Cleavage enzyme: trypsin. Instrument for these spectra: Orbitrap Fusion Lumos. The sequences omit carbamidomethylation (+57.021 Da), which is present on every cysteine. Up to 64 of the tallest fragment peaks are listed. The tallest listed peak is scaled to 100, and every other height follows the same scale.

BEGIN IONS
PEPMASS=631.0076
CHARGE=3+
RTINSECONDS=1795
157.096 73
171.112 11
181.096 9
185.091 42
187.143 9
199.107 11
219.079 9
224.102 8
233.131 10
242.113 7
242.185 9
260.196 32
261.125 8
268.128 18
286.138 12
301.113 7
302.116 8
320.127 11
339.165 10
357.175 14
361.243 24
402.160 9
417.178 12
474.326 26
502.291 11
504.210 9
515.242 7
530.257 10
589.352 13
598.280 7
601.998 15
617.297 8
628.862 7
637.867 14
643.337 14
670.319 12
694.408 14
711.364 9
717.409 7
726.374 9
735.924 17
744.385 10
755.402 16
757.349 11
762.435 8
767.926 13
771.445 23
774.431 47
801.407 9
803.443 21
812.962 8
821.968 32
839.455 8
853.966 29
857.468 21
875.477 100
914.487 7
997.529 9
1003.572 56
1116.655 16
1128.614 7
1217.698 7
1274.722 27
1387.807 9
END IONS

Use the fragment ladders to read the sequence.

Precursor neutral mass is 1890.001 Da (m/z 631.0076, charge state 3+).

Beginning at water plus a proton (19.018), read the y ions from the C-terminus:
y2 260.196: +241.178 = a gap (could be K + L/I, in either order)
y3 361.243: +101.047 = T
y4 474.326: +113.083 = L/I
y5 589.352: +115.026 = D
y6 717.409: +128.057 = Q
y7 774.431: +57.022 = G
y8 875.477: +101.046 = T
y9 1003.572: +128.095 = K
y10 1116.655: +113.083 = L/I
y11 1217.698: +101.043 = T
y12 1274.722: +57.024 = G
y13 1387.807: +113.085 = L/I
Subtracting the last y ion from MH+: 503.20 = residues not identified by this step

For the b series, read from the N-terminus and start from a proton (1.007):
b2 185.091: +184.084 = a gap (could be P + S, in either order)
b3 286.138: +101.047 = T
b4 357.175: +71.037 = A
b5 504.210: +147.035 = M(+15.99)
b6 617.297: +113.087 = L/I

Combined: <184.084>TAM(ox)LGTLKTGQDLT<241.178>. These steps give only the mass of each gap. I and L are not distinguished.

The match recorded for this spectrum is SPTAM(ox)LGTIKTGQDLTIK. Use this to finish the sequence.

184.084: SP, 184.085 by calculation
241.178: IK, 241.179 by calculation
Its calculated mass is 1890.013 Da, and the precursor gives 1890.001.

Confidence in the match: confident
Fragment ions:
y8 875.477
a2 157.096
y9 1003.572
y7 774.431
b2 185.091
y2 260.196
y16-CH4SO++ 821.968
y16++ 853.966
y12 1274.722
y4 474.326
y3 361.243
y15-CH4SO++ 771.445
y15++ 803.443
y8-H2O 857.468
b3-H2O 268.128
y14-CH4SO++ 735.924
y10 1116.655
y17+++ 601.998
y12++ 637.867
y13++ 694.408
b4 357.175
y5 589.352
y14++ 767.926
b3 286.138
internal-PTAM(ox) 417.178
internal-TAM(ox) 320.127
internal-LG 171.112
internal-PT 199.107
y9++ 502.291
b8-H2O 757.349
b4-H2O 339.165
internal-M(ox)L-CO 233.131
y13 1387.807
y2-H2O 242.185
internal-AM(ox) 219.079
internal-TGQD 402.160
b5 504.210
internal-PT-H2O 181.096
b8-CH4SO 711.364
internal-TAM(ox)-H2O 302.116
internal-M(ox)L 261.125
b6 617.297
internal-GQD 301.113
y12-H2O++ 628.862
y11 1217.698
y6 717.409